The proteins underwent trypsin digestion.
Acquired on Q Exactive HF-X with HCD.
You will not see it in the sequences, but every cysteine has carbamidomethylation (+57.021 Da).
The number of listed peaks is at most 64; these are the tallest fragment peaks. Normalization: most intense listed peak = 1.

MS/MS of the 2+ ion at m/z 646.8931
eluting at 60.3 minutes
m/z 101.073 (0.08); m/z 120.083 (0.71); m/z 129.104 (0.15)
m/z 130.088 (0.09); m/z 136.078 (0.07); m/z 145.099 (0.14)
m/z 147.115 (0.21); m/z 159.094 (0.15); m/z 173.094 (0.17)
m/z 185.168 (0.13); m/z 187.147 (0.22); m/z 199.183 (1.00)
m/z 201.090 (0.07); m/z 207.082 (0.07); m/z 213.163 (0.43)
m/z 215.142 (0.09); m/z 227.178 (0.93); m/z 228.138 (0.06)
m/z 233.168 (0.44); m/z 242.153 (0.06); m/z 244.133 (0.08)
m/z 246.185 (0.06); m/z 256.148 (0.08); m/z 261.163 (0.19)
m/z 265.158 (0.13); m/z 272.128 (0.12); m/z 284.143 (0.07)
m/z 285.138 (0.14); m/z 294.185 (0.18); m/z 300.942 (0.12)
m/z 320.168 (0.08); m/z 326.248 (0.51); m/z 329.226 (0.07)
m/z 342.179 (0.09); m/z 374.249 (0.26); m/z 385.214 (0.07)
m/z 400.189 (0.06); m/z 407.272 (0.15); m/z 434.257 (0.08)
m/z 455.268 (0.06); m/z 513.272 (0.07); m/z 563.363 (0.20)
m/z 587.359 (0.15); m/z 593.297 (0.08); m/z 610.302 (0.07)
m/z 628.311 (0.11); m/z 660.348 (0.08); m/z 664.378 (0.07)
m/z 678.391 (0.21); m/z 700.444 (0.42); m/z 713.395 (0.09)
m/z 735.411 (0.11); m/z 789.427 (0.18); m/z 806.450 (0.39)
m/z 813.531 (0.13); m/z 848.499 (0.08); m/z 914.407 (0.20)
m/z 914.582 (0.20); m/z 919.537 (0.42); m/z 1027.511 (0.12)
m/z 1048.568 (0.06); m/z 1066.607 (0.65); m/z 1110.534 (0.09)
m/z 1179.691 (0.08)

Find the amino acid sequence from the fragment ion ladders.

The precursor appears at m/z 646.8931 with charge 2+; its neutral mass is 1291.772 Da.

y ladder as read from the C-terminus, with water plus a proton (19.018) as the base:
y1 147.115: +128.097 = K
y2 294.185: +147.070 = F
y3 407.272: +113.087 = L/I
y ion 563.363: +156.091 = a mass that would fit R, or G + V
y ion 678.391: +115.028 = D
y ion 806.450: +128.059 = Q
y ion 919.537: +113.087 = L/I
y ion 1066.607: +147.070 = F
y ion 1179.691: +113.084 = L/I
Last y ion to whole peptide (MH+): 113.09 = L/I

b ladder (N-terminus first), start = proton (1.007):
b2 227.178: +226.171 = maybe L/I + L/I
b3 374.249: +147.071 = F

The steps fix LLFLQD[gap 156.091]LFK, where a mass stands for residues that they leave open. L is written for L/I.

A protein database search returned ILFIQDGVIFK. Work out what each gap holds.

156.091 Da is GV, whose residues add up to 156.090.
The peptide's calculated mass is 1291.754 Da.

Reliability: very strong
Fragment annotation: [(101.073, "immonium Q"), (120.083, "immonium F"), (129.104, "y1-H2O+"), (130.088, "y1-NH3+"), (147.115, "y1+"), (185.168, "int(VI-CO)"), (199.183, "a2+"), (213.163, "int(VI)"), (227.178, "b2+"), (233.168, "int(LF-CO)"), (242.153, "int(IQ)"), (261.163, "int(LF)"), (272.128, "int(DGV)"), (294.185, "y2+"), (374.249, "b3+"), (385.214, "int(DGVI)"), (400.189, "int(QDGV)"), (407.272, "y3+"), (563.363, "y5+"), (678.391, "y6+"), (713.395, "b6-NH3+"), (789.427, "y7-NH3+"), (806.450, "y7+"), (919.537, "y8+"), (1066.607, "y9+"), (1179.691, "y10+")]